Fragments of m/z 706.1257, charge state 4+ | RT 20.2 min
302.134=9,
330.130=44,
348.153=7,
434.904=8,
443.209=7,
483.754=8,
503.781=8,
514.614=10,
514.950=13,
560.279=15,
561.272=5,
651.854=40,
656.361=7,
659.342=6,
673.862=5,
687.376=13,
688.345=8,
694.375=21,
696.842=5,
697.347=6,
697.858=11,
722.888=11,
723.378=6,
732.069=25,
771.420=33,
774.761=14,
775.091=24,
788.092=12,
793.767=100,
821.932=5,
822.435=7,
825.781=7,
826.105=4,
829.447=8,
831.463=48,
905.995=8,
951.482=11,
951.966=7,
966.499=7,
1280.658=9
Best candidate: DDVLGQLNRPATPAAPAQPAGPRPNAAR (confidence 90%)
Mods: none; Molecular formula: C120H197N41O38; Cleavages seen: 13 of 27; Order not shown by the fragments: D1-V3, P10-A11, P16-Q18, P19-R28
Annotated peaks: 503.781 (y10++); 651.854 (y13++); 434.904 (y13+++); 687.376 (y14++); 722.888 (y15++); 771.420 (y16++); 514.614 (y16+++); 821.932 (y17++); 905.995 (y19++); 656.361 (y20+++); 694.375 (y21+++); 732.069 (y22+++); 774.761 (y23+++); 793.767 (y24+++); 831.463 (y25+++); 330.130 (b3+); 443.209 (b4+); 1280.658 (b12+); 723.378 (b7-H2O+); 302.134 (a3+); 514.950 (y16+++ isotope); 775.091 (y23+++ isotope); 822.435 (y17++ isotope)

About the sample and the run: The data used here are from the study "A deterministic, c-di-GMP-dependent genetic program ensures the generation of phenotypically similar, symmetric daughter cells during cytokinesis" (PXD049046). The sample material stems from Myxococcus xanthus. Recorded for this sample: material: cells; treatment: biotin 100 µM and cephalexin 35 µg/ml; time: 4 h; medium: 1% CTT liquid medium; extract: streptavidin enrichment of biotinylated proteins, on-bead tryptic digest. The protease here was trypsin. Recorded with HCD fragmentation (instrument: Orbitrap Exploris 480).